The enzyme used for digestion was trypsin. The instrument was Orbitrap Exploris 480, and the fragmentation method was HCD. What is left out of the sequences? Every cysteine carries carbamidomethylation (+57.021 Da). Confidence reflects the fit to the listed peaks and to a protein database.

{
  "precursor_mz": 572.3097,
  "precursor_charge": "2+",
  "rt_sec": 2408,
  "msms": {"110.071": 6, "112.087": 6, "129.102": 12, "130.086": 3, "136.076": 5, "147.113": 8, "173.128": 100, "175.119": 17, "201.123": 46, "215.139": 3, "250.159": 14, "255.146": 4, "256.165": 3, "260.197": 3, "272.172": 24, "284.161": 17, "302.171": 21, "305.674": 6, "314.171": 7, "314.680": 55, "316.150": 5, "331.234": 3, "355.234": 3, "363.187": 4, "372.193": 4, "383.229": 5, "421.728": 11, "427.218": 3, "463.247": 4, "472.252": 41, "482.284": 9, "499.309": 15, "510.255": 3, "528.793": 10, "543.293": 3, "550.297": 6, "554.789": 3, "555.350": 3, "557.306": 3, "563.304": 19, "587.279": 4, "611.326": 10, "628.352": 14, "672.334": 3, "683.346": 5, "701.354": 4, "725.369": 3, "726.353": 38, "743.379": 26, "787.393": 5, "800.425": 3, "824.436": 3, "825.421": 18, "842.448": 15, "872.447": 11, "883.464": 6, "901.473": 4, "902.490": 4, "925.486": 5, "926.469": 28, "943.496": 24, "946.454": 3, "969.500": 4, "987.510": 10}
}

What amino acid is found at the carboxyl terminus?
Arginine (R)

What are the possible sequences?
SLTVN[+0.9840]EARPR (very strong, 99%)

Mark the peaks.
173.128 a2
314.680 y5++
201.123 b2
472.252 y8++
726.353 y6-NH3
926.469 y8-NH3
743.379 y6
943.496 y8
272.172 y2
302.171 b3
563.304 p-H2O++
825.421 y7-NH3
175.119 y1
284.161 b3-H2O
842.448 y7
499.309 y4
628.352 y5
421.728 y7++
872.447 b8
528.793 y9++
611.326 y5-NH3
482.284 y4-NH3
112.087 imm(R-NH3)
305.674 y5-H2O++
925.486 y8-H2O
383.229 b4-H2O
316.150 TVN[+0.9840] internal
363.187 y6-H2O++
372.193 y6++
463.247 y8-H2O++
969.500 b9
255.146 y2-NH3
215.139 LT internal
824.436 y7-H2O
725.369 y6-H2O

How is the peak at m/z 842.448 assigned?
Ion: y7. m/z: 842.448. Corresponds to the last 7 residues (VNEARPR), charge 1+.